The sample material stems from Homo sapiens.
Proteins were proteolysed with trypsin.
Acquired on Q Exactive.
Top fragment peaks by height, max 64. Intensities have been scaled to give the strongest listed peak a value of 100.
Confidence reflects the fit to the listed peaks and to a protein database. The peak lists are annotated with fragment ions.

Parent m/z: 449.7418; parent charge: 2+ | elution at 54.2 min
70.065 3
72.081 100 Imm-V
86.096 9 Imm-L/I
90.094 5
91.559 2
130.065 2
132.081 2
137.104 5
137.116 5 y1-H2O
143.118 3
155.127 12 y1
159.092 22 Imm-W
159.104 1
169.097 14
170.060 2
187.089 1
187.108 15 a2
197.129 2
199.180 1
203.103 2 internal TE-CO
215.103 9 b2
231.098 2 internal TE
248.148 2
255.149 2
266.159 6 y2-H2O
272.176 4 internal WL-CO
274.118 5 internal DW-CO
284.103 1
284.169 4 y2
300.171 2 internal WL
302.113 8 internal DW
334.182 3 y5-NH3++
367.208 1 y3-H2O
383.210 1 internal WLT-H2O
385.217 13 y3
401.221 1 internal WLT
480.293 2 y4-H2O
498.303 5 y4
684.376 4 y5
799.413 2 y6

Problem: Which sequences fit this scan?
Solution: VDWLTEK(+8)
Chance of being right: 0.99

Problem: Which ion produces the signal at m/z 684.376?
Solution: The peak at m/z 684.376 belongs to y5, i.e. the last 5 residues (WLTEK), charge 1+.